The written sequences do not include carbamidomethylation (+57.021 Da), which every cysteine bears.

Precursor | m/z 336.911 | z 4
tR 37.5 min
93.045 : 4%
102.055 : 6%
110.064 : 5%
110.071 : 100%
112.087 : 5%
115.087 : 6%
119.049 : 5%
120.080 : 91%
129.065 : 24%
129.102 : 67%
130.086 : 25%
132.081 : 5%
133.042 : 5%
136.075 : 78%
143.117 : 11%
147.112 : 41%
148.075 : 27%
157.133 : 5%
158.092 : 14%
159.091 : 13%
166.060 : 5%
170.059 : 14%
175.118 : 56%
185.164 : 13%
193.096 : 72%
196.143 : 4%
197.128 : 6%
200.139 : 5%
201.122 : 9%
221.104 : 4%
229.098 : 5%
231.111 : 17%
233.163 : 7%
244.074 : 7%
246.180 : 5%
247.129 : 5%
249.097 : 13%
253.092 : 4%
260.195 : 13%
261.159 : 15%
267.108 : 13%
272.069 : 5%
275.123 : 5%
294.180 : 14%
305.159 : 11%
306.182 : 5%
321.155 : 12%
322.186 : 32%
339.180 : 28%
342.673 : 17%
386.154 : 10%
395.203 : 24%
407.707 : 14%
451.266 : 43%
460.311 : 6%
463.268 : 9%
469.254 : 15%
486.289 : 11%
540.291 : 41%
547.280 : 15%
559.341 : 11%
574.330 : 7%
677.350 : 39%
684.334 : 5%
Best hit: QCIEHHAFFR
Probability correct: 99%
PTMs: only the fixed ones | Matched intensity: 38% | Cleavages seen: 6 of 9 | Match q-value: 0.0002 | Source protein: FARP2 (MEDL_32697, A0A8S3SGU1) | Residues: 274-283
Identified fragments:
Imm-E: 102.055
Imm-H: 110.071
Imm-R-NH3: 112.087
Imm-F: 120.080
Imm-C(cam): 133.042
y1-NH3: 158.092
y1: 175.118
b2-NH3: 272.069
y2-NH3: 305.159
y2: 322.186
y5(2+): 339.180
y6(2+): 407.707
y3: 469.254
y4: 540.291
y5: 677.350

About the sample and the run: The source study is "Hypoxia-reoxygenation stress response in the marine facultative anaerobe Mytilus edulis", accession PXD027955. Organism: Mytilus edulis. Peptides were generated by digestion with trypsin. For these measurements the instrument was Q Exactive.